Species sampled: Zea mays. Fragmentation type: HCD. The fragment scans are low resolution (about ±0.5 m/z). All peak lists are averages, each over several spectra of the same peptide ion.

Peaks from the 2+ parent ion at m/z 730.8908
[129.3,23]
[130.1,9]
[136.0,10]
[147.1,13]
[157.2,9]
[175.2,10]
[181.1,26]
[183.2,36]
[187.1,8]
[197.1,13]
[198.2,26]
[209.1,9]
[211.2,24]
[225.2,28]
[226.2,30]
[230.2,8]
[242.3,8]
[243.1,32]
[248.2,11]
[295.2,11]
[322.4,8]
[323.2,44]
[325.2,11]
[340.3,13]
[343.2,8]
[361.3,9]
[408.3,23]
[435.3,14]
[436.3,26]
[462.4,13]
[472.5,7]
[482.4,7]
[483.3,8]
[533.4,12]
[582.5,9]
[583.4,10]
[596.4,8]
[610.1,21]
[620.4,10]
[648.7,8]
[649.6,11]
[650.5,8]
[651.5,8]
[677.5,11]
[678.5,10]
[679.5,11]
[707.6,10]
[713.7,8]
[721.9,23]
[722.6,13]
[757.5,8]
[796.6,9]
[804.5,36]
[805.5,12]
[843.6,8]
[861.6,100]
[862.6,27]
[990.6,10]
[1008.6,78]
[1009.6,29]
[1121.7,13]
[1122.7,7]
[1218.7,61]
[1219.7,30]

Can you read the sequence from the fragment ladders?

The precursor ion at m/z 730.8908 carries charge 2+, so its neutral mass is 1459.767 Da.

Stepping through the y ions from the C-terminus, beginning from water plus a proton (19.018):
y1 147.1: +128.1 = K/Q
y2 248.2: +101.1 = T
y3 361.3: +113.1 = L/I
y4 462.4: +101.1 = T
y5 533.4: +71.0 = A
y6 620.4: +87.0 = S
y7 707.6: +87.2 = S
y8 804.5: +96.9 = P
y9 861.6: +57.1 = G
y10 1008.6: +147.0 = F
y11 1121.7: +113.1 = L/I
y12 1218.7: +97.0 = P
Difference between MH+ and the last y ion: 242.1 = perhaps E + L/I, or K/Q + N (order unknown)

b ions, from the N-terminus, starting at a proton (1.007):
b2 243.1: +242.1 = perhaps E + L/I, or K/Q + N (order unknown)
b3 340.3: +97.2 = P

Partial sequence: [gap 242.1]PLFGPSSATLT(K/Q). L stands for leucine or isoleucine, which have the same mass.

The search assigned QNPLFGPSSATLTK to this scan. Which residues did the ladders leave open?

QN accounts for the 242.1 gap (calc. 242.102).
Whole peptide: calculated 1459.767 Da, measured 1459.767.

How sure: 0.99
Fragment annotation: 147.1 [y1]; 225.2 [b2-H2O]; 226.2 [b2-NH3]; 230.2 [y2-H2O]; 243.1 [b2]; 248.2 [y2]; 323.2 [b3-NH3]; 340.3 [b3]; 343.2 [y3-H2O]; 361.3 [y3]; 435.3 [b4-H2O]; 436.3 [b4-NH3]; 462.4 [y4]; 533.4 [y5]; 583.4 [b5-NH3]; 610.1 [y12++]; 620.4 [y6]; 707.6 [y7]; 721.9 [precursor-H2O++]; 804.5 [y8]; 805.5 [y8 isotope]; 843.6 [y9-H2O]; 861.6 [y9]; 862.6 [y9 isotope]; 990.6 [y10-H2O]; 1008.6 [y10]; 1009.6 [y10 isotope]; 1121.7 [y11]; 1122.7 [y11 isotope]; 1218.7 [y12]; 1219.7 [y12 isotope]